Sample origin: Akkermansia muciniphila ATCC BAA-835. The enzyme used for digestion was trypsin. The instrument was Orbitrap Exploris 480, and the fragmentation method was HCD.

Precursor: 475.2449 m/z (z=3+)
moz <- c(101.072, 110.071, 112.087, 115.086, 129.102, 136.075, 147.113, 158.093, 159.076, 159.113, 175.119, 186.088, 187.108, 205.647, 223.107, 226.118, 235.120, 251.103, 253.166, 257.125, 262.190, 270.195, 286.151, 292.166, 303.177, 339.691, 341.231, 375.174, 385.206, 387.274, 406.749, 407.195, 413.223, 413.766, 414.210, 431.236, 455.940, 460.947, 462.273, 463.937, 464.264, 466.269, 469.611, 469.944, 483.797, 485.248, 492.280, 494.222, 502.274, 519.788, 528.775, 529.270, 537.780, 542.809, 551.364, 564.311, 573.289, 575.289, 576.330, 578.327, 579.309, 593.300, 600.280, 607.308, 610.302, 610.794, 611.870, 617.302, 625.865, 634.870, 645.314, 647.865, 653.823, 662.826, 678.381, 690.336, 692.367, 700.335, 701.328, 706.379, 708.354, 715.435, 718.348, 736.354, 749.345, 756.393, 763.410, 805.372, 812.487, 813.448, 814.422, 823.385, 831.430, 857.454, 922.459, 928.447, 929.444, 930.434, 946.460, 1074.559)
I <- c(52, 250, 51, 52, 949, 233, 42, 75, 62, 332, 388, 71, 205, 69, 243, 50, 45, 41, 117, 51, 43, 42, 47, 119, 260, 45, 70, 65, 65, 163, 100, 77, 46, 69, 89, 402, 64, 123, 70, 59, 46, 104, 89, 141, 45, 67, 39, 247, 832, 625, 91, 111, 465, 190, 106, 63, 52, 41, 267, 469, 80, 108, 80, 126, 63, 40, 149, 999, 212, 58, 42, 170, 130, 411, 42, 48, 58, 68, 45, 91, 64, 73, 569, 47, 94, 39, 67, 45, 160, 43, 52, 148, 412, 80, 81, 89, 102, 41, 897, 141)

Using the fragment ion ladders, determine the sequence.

With a charge of 3+, the precursor at m/z 475.2449 amounts to 1422.713 Da as a neutral molecule.

y ladder, read from the C-terminal end, beginning with water plus a proton (19.018):
y1 175.119: +156.101 = R
y2 303.177: +128.058 = Q
y3 431.236: +128.059 = Q
y4 502.274: +71.038 = A
y5 617.302: +115.028 = D
y6 718.348: +101.046 = T
y7 831.430: +113.082 = L/I
y8 946.460: +115.030 = D
y9 1074.559: +128.099 = K
From the final y ion to the whole peptide (MH+): 349.16 = tentatively W + Y, order unknown

b series, read from the N-terminus, starting from a proton (1.007):
b2 187.108: +186.101 = tentatively S + V, order unknown
b 593.300: +406.192 = residues not identified by this step
b 706.379: +113.079 = L/I
b 922.459: +216.080 = tentatively C + L/I, or D + T, or E + S, order unknown

b 187.108 plus y 1074.559 differs from the neutral mass plus two protons by 163.06 = Y

What the steps support is (186.101 Da)YKDLTDAQQR; they leave the rest open. Mass does not tell L from I, so L stands for either.

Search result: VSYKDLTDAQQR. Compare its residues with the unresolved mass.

186.101: VS, 186.100 by calculation
Calculated mass 1422.710 Da; observed 1422.713 Da.

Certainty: confident, 99%
Annotated peaks: [(617.302, "y5"), (946.460, "y8"), (502.274, "y4"), (718.348, "y6"), (537.780, "y9++"), (831.430, "y7"), (662.826, "y11++"), (431.236, "y3"), (175.119, "y1"), (159.113, "a2"), (303.177, "y2"), (494.222, "SYKD internal"), (223.107, "SY-CO internal"), (136.075, "imm. Y"), (187.108, "b2"), (1074.559, "y9"), (653.823, "y11-H2O++"), (292.166, "YK internal"), (529.270, "y9-NH3++"), (593.300, "b5"), (929.444, "y8-NH3"), (706.379, "b6"), (528.775, "y9-H2O++"), (928.447, "y8-H2O"), (414.210, "y3-NH3"), (922.459, "b8"), (600.280, "y5-NH3"), (407.195, "YKD internal"), (158.093, "y1-NH3"), (700.335, "y6-H2O"), (485.248, "y4-NH3"), (610.302, "y10-H2O++"), (101.072, "imm. Q"), (257.125, "QQ internal"), (112.087, "imm. R-NH3"), (286.151, "y2-NH3"), (413.223, "y3-H2O"), (701.328, "y6-NH3"), (678.381, "a6"), (251.103, "SY internal"), (575.289, "b5-H2O"), (610.794, "y10-NH3++")]